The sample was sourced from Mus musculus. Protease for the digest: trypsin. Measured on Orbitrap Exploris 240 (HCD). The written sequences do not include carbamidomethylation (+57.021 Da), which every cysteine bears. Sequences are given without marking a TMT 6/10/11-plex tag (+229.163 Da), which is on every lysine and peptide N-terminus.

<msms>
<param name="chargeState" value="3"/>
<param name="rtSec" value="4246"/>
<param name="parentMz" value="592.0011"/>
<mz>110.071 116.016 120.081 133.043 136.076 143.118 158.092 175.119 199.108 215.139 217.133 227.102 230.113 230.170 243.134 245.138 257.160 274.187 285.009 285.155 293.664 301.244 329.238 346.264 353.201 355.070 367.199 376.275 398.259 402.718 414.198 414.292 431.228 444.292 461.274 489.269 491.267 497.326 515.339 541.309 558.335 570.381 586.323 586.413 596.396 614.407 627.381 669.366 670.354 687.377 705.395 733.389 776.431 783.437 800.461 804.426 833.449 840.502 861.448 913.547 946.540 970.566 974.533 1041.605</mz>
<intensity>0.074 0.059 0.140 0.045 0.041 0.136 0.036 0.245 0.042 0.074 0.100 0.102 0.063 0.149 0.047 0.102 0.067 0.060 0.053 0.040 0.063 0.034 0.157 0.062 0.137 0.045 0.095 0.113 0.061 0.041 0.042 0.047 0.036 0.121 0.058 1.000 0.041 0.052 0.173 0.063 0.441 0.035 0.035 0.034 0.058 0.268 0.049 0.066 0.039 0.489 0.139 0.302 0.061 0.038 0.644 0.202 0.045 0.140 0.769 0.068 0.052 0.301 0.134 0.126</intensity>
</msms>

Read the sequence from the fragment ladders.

The precursor sits at m/z 592.0011 with charge 3+, so the neutral mass is 1772.981 Da.

y series, C-terminal residue first, counted from water plus a proton (19.018):
y1 175.119: +156.101 = R
y2 274.187: +99.068 = V
y4 444.292: +170.105 = a gap (could be A + V, or G + L/I, in either order)
y5 558.335: +114.043 = N
y6 687.377: +129.042 = E
y7 800.461: +113.084 = L/I
y8 913.547: +113.086 = L/I
y9 970.566: +57.019 = G
y10 1041.605: +71.039 = A
Last y ion to MH+: 732.38 = a gap of unknown composition

Beginning at a proton (1.007), read the b ions from the N-terminus:
b1 329.238: +328.231 = V with the terminal +229.16
b2 489.269: +160.031 = C(+57.02)
b3 586.323: +97.054 = P
b4 733.389: +147.066 = F
b5 804.426: +71.037 = A
b6 861.448: +57.022 = G
b7 974.533: +113.085 = L/I

The steps fix VCPFAGLLEN<170.105>VR, where a mass stands for residues that they leave open. L stands for leucine or isoleucine, which have the same mass.

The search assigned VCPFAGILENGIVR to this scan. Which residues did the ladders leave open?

170.105: GI, 170.106 by calculation
The whole peptide comes to 1772.981 Da, against 1772.981 measured.

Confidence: firm
Explained peaks: 120.081 [immonium F]; 133.043 [immonium C(cam)]; 158.092 [y1-NH3]; 175.119 [y1]; 215.139 [internal LE-CO]; 230.170 [cleaved tag]; 243.134 [internal LE]; 257.160 [y2-NH3]; 274.187 [y2]; 285.155 [internal NGI]; 301.244 [a1]; 329.238 [b1]; 414.198 [internal LENG]; 444.292 [y4]; 461.274 [a2]; 489.269 [b2]; 541.309 [y5-NH3]; 558.335 [y5]; 586.323 [b3]; 669.366 [y6-H2O]; 670.354 [y6-NH3]; 687.377 [y6]; 705.395 [a4]; 733.389 [b4]; 776.431 [a5]; 783.437 [y7-NH3]; 800.461 [y7]; 804.426 [b5]; 833.449 [a6]; 861.448 [b6]; 913.547 [y8]; 946.540 [a7]; 970.566 [y9]; 974.533 [b7]; 1041.605 [y10]